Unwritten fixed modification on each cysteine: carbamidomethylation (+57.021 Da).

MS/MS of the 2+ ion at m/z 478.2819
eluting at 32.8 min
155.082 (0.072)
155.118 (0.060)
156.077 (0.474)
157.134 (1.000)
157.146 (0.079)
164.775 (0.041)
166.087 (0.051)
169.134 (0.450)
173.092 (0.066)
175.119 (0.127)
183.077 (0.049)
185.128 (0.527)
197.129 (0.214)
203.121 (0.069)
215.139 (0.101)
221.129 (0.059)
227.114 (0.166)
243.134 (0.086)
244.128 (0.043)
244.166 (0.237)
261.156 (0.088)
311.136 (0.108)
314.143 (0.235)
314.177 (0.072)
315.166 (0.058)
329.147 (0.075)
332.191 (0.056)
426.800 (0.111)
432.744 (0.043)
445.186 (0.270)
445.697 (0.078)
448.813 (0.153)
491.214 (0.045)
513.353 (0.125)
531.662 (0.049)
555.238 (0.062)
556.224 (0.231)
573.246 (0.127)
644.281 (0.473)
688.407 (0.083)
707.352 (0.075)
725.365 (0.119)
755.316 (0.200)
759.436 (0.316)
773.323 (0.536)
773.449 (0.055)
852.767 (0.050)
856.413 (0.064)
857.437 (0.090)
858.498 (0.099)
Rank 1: PVATAALANK 75%
Peak labels: 169.134 a2 | 759.436 y8 | 197.129 b2 | 858.498 y9 | 261.156 y2 | 688.407 y7 | 315.166 y3-NH3 | 332.191 y3 | 244.128 y2-NH3

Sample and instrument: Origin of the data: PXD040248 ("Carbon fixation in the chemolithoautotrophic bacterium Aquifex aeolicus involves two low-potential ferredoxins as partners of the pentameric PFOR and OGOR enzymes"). organism=Aquifex aeolicus. Conditions of this sample: strain: VF5; material: cells; medium: SME mineral medium with thiosulfate under H2/CO2; time: late exponential phase; extract: total protein extract (5% SDS), S-Trap digestion. Digested with trypsin. MS/MS on Q Exactive, fragmentation by HCD.